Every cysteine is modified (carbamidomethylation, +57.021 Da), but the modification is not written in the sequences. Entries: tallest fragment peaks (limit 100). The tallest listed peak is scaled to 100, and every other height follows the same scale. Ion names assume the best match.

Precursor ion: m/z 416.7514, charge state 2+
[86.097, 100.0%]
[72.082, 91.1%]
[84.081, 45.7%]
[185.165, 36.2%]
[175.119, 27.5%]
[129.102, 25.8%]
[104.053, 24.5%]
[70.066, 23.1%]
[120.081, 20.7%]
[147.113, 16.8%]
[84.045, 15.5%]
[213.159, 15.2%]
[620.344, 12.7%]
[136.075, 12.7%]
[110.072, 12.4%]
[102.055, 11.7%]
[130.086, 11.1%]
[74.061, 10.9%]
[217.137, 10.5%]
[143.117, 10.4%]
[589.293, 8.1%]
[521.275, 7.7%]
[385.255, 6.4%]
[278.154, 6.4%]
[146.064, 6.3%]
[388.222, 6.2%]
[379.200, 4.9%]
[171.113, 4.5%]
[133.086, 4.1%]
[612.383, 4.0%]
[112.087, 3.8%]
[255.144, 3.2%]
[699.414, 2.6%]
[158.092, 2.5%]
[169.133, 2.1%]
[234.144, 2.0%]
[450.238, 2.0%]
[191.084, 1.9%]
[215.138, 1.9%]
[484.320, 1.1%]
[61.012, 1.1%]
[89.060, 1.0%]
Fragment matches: y1 147.113; y2 278.154; y3 379.200; y4 450.238; y5 521.275; y6 620.344; b2 213.159; y1-H2O 129.102; y1-NH3 130.086; a2 185.165; VA-CO internal 143.117; VA internal 171.113; V immonium 72.082; T immonium 74.061; K-NH3 immonium 84.081; L/I immonium 86.097; M immonium 104.053
Likeliest peptide: VLVAATMK
Probability correct: 0.99
Modifications: none
Chemical formula: C37H69N9O10S
Monoisotopic mass: 831.4888 Da
Bonds covered: 6 of 7
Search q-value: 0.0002
Precursor neutral mass: 831.488 Da
Stretches of unproven order: V1-L2

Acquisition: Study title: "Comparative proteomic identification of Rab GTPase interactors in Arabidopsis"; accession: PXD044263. organism=Arabidopsis thaliana. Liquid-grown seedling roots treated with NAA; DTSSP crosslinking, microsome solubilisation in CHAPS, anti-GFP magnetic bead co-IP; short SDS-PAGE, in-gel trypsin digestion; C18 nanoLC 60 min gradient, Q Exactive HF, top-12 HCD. Experimental condition: strain: Col-0; material: roots; treatment: naphthyl acetic acid; dose: 5 µM; time: 3 days after treatment (17 days growth); medium: 0.3x Murashige and Skoog, 1% sucrose, liquid; extract: anti-GFP co-immunoprecipitation of crosslinked microsomes. Digestion protease: trypsin.